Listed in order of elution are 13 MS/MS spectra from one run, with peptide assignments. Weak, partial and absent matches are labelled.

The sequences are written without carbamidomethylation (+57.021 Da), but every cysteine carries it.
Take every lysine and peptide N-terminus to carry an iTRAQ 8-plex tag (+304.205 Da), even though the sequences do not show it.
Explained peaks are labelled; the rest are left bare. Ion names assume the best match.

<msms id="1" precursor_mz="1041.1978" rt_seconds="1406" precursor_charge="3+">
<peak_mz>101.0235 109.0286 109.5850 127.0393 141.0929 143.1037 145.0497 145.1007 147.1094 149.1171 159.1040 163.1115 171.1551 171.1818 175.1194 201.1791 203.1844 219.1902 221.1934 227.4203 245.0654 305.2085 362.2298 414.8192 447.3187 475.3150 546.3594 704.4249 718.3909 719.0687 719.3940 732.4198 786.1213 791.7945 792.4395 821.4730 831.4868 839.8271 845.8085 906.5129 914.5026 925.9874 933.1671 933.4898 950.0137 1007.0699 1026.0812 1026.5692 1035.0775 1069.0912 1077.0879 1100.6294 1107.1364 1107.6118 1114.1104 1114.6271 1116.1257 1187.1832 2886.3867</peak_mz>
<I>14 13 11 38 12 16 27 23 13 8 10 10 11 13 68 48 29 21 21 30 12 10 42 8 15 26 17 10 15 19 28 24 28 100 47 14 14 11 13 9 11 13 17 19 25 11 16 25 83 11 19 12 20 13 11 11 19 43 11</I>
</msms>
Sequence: unassigned

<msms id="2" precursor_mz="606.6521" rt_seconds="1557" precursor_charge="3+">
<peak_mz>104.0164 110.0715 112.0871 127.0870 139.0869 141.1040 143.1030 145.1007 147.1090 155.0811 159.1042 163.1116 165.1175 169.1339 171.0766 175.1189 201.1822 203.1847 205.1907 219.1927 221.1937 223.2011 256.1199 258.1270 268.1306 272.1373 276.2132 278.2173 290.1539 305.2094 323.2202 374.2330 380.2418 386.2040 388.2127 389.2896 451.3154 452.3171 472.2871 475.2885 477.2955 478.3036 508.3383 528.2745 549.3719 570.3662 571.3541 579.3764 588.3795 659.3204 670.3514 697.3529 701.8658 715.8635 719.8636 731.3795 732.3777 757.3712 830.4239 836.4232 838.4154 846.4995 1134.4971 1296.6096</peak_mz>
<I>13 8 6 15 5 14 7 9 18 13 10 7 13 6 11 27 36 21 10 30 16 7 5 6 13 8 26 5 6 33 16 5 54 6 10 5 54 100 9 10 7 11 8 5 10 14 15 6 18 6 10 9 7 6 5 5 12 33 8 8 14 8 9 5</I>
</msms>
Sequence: unassigned

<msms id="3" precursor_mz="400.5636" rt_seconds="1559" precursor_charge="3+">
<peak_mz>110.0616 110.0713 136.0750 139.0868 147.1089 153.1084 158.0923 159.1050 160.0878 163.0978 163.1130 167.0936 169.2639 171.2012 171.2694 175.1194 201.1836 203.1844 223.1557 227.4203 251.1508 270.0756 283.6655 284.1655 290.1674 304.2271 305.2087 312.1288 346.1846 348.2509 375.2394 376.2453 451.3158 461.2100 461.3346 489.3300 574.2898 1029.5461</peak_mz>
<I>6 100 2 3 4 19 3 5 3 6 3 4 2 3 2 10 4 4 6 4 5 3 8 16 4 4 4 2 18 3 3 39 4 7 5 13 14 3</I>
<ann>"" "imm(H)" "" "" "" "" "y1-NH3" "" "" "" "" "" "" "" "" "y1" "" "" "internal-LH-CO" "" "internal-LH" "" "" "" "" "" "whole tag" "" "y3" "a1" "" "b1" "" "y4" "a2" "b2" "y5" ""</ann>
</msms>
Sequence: ALHLDGNR
Confidence: fairly high, 90%
Error: -3.0 ppm; Bonds covered: 6 of 7

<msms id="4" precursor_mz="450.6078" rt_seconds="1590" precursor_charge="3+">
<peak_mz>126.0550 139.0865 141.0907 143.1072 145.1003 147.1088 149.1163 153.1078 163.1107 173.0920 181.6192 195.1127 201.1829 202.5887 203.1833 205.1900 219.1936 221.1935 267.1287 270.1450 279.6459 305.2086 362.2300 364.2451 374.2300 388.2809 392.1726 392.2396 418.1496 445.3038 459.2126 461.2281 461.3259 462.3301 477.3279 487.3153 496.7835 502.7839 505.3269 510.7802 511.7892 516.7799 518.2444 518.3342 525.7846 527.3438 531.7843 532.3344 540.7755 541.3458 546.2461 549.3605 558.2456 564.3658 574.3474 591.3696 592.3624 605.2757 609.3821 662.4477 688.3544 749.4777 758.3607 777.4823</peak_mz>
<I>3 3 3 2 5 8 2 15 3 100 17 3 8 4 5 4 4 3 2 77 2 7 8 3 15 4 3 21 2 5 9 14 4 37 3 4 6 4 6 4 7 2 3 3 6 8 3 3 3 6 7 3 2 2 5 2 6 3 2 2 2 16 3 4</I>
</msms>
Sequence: no confident match

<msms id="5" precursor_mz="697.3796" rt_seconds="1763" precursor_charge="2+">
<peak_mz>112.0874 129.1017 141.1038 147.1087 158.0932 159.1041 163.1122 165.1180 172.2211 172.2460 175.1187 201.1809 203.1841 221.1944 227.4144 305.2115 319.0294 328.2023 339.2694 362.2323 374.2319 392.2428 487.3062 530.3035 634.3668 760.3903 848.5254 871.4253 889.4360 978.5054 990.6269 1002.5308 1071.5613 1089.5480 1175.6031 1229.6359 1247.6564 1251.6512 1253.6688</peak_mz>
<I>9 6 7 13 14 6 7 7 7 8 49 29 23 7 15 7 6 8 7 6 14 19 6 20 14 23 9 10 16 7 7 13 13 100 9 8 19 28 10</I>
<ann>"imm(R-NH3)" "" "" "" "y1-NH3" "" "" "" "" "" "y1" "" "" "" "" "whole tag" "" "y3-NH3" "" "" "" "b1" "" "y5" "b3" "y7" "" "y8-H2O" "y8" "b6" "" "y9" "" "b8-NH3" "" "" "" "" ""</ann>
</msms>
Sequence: SLETENAGLR
Confidence: fairly high, 90%
Error: -5.0 ppm; Bonds covered: 6 of 9

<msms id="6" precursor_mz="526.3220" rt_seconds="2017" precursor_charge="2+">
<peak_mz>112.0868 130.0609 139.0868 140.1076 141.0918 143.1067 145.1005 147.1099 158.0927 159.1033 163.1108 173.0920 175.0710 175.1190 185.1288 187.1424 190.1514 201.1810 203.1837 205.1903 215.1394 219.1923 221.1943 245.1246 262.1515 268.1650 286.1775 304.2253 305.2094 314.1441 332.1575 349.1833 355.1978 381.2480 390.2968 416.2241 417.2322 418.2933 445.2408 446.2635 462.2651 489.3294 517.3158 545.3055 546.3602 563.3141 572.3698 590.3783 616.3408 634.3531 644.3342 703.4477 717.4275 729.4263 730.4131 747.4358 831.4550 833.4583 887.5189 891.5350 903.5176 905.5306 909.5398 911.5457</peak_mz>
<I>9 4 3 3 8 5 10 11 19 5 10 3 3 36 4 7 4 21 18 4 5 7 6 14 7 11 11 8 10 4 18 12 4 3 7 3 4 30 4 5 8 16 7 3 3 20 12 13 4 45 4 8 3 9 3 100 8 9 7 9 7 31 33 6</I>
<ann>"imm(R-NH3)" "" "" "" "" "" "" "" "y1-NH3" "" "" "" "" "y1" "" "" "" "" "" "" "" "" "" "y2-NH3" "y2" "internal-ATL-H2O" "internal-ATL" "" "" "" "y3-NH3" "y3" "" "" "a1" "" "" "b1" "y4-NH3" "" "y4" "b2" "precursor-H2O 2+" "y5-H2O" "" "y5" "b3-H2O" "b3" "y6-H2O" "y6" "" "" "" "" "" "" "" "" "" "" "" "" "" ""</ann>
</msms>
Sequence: LATLSSR
Confidence: fairly high, 95%
Error: -4.3 ppm; Bonds covered: 6 of 6; Protein: Protein phosphatase 1 regulatory subunit (PPP1R12B, A0A452EFR2)

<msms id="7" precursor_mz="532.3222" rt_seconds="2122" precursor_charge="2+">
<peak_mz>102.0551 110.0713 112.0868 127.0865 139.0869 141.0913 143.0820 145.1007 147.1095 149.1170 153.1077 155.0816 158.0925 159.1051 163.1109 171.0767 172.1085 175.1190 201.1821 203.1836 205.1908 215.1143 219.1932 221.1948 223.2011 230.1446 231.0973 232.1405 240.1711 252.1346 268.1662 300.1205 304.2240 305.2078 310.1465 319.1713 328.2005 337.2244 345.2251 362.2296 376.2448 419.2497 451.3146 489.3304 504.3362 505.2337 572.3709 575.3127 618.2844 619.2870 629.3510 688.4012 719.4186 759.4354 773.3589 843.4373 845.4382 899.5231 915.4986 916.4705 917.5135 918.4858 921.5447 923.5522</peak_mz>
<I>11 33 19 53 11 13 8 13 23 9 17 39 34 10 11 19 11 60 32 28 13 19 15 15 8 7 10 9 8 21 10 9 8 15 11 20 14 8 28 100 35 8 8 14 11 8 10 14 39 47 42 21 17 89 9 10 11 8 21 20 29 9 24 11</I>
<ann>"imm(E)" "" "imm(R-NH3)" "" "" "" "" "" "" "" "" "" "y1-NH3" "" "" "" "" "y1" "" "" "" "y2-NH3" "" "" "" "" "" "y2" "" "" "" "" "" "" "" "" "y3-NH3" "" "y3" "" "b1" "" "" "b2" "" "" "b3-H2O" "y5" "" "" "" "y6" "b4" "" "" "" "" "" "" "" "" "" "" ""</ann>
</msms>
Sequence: ALTELGR
Confidence: low, 50%

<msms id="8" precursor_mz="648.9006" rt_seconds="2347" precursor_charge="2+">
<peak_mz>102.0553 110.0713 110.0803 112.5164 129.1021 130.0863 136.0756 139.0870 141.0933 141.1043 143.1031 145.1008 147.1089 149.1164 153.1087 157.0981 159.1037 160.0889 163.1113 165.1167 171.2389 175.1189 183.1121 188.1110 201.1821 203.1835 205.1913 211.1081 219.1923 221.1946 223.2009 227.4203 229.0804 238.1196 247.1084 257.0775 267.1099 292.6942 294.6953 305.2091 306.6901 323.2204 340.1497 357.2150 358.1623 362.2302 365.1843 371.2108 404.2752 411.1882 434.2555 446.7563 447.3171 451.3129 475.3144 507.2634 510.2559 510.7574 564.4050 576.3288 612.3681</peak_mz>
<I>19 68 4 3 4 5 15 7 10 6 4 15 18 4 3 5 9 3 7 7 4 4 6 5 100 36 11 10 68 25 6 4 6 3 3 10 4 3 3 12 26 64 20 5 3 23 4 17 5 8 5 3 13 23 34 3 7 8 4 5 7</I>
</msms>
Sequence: no peptide assigned

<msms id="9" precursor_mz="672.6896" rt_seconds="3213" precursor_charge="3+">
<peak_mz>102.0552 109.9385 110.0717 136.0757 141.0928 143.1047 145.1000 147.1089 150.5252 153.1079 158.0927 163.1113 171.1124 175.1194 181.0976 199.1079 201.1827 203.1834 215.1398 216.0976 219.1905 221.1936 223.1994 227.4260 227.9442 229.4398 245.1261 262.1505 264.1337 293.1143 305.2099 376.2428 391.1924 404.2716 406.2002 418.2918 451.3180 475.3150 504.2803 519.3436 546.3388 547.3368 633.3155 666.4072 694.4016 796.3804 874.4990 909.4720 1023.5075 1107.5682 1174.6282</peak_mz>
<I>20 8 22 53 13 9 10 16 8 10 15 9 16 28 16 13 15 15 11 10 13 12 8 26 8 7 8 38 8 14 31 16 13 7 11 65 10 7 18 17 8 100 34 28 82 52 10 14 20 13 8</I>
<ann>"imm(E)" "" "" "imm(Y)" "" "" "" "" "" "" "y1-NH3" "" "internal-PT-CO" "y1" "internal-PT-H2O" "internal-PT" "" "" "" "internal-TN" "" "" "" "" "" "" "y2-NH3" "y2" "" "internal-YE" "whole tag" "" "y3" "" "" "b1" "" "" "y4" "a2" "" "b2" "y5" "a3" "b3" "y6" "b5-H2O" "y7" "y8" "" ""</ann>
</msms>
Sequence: IEFPTTNLYELESR
Confidence: high, 99%
Error: -2.4 ppm; Bonds covered: 11 of 13

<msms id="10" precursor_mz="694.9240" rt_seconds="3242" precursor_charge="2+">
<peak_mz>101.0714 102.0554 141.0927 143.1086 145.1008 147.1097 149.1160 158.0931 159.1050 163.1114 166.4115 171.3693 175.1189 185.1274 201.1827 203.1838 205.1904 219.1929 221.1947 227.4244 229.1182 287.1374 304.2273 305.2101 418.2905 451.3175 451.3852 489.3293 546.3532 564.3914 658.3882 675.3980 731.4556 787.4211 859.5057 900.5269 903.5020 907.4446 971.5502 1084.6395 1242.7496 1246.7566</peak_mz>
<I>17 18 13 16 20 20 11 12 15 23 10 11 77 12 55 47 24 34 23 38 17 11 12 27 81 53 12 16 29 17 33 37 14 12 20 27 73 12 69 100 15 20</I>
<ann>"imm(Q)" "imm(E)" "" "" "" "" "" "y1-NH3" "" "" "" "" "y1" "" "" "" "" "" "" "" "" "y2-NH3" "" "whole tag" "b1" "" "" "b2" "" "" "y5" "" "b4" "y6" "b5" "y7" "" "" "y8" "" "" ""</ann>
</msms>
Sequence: LALEQLLER
Confidence: fairly high, 90%
Error: -0.5 ppm; Bonds covered: 6 of 8

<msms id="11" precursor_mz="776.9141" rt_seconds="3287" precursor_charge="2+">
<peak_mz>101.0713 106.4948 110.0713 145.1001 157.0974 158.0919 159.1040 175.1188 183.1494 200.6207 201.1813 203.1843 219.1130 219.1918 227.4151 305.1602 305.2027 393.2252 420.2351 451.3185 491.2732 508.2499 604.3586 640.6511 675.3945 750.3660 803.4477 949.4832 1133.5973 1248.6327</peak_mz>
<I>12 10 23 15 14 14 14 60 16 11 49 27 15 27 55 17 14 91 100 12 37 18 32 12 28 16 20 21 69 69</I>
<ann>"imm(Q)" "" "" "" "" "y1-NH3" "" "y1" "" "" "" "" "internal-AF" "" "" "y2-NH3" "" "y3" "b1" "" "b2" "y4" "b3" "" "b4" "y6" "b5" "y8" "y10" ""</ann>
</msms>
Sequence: DALAQLEDAFR
Confidence: high, 99%
Error: -4.1 ppm; Bonds covered: 8 of 10; Protein: Perilipin-4 (PLIN4, A0A452E3E5)

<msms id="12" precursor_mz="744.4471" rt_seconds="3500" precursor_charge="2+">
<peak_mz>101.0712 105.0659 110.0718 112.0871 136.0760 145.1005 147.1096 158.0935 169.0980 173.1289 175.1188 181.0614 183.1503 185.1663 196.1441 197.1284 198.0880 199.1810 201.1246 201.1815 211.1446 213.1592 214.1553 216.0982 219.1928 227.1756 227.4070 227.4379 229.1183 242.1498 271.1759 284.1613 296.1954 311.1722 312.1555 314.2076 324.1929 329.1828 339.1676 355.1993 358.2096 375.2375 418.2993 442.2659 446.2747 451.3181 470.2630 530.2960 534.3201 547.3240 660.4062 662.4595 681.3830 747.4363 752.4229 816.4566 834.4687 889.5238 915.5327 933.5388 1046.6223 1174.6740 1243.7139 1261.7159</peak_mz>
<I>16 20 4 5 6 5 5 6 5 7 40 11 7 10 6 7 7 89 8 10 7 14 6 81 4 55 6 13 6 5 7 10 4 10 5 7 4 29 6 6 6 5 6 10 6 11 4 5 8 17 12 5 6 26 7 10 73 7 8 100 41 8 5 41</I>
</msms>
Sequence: unassigned

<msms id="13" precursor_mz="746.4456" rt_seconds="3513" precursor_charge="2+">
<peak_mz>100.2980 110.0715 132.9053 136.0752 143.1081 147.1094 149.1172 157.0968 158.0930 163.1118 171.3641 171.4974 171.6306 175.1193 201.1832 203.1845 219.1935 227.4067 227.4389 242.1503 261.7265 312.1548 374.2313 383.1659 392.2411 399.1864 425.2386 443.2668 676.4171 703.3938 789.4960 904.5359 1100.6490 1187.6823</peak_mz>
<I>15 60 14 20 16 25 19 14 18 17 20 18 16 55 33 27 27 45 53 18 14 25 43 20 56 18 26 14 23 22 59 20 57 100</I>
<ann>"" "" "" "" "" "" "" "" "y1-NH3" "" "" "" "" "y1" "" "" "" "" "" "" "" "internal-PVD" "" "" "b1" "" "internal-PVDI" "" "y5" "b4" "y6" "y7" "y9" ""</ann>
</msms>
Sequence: SPVDILQIFR
Confidence: fairly high, 85%
Error: +0.2 ppm; Bonds covered: 5 of 9

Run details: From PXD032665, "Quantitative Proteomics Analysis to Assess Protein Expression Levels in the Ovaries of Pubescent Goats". The specimen is from Capra hircus. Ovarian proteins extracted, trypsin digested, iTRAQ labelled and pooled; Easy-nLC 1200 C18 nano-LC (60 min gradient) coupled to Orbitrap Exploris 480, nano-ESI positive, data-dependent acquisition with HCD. Sample conditions: strain: Anhui white goat; material: ovary; itraq mix: prepubertal and pubertal ovaries. Peptides were generated by digestion with trypsin.